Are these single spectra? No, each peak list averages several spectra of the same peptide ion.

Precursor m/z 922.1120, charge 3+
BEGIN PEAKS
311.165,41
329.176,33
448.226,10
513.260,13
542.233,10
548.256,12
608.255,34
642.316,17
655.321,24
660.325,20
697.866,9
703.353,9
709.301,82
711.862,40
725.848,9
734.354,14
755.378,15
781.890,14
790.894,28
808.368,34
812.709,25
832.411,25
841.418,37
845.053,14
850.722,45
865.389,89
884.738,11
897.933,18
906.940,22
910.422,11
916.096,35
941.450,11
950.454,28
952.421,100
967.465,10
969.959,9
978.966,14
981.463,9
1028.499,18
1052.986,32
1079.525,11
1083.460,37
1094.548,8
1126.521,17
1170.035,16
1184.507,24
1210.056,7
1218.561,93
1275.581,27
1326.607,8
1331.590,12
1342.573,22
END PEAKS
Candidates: {"LTNPSFGDLNHLISATMSGVTC[Carbamidomethyl]C[Carbamidomethyl]LR": 0.99}
Modified residues: carbamidomethylation on C22 and carbamidomethylation on C23 | Elemental formula: C116H190N34O38S3 | Bond coverage: 17 of 24 | Residues the ladder does not order: L1-T2, G7-L9, N10-L12, C23-R25
Ion assignments: 448.226: y3 | 608.255: y4 | 709.301: y5 | 808.368: y6 | 865.389: y7 | 952.421: y8 | 1083.460: y9 | 542.233: y9^2 | 1184.507: y10 | 1342.573: y12 | 910.422: y16^2 | 1052.986: y19^2 | 1126.521: y20^2 | 1170.035: y21^2 | 1218.561: y22^2 | 812.709: y22^3 | 1275.581: y23^2 | 850.722: y23^3 | 329.176: b3 | 513.260: b5 | 660.325: b6 | 655.321: b12^2 | 711.862: b13^2 | 755.378: b14^2 | 790.894: b15^2 | 841.418: b16^2 | 906.940: b17^2 | 950.454: b18^2 | 978.966: b19^2 | 1028.499: b20^2 | 1210.056: y22-NH3^2 | 311.165: b3-H2O | 642.316: b6-H2O | 703.353: b13-NH3^2 | 781.890: b15-H2O^2 | 832.411: b16-H2O^2 | 897.933: b17-H2O^2 | 941.450: b18-H2O^2 | 969.959: b19-H2O^2 | 916.096: parent-H2O^3

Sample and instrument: Sample from Zea mays. Fragmentation | CID.